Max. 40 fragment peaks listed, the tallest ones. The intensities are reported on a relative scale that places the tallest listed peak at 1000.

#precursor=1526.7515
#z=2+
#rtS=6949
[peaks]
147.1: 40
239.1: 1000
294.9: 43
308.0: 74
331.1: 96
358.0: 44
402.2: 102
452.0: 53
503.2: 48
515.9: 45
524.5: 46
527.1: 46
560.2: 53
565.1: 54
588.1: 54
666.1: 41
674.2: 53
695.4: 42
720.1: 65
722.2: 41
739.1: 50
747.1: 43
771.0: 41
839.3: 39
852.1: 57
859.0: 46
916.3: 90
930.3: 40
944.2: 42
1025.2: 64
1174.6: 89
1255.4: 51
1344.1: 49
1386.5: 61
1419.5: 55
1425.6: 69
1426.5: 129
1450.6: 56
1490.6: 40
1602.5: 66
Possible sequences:
1. DC[+57.0215]QYTALLEDKILAEDE[+14.0157]DGNEITALAK	outside chance
2. DC[+57.0215]QYTALLEDKILAEDED[+14.0157]GNEITALAK	outside chance
3. DC[+57.0215]QYTALLEDKILAEDEDGNE[+14.0157]ITALAK	outside chance
Precursor neutral mass: 3051.488 Da
Matched peaks, assuming the first: 147.1 [y1], 331.1 [y3], 402.2 [y4], 503.2 [y5], 722.2 [b6-NH3], 739.1 [b6], 852.1 [b7], 916.3 [y9], 1174.6 [y11], 1450.6 [b12], 1602.5 [y15]

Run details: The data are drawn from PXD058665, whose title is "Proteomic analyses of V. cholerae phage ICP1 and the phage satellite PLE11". The study's record names Vibrio cholerae O1 biovar El Tor str. N16961 and Vibrio phage ICP1_2006_E. Experimental condition: strain: ICP1_2006_Dha_E deltaCRISPR deltacas2-3; material: purified ICP1 virions; genotype: PLE-negative host; treatment: infection with ICP1_2006_Dha_E deltaCRISPR deltacas2-3 at MOI 2.5. The digesting enzyme was trypsin. These are HCD spectra acquired on Orbitrap Fusion Lumos. Fragments were measured at unit resolution, so match them within 0.5 m/z.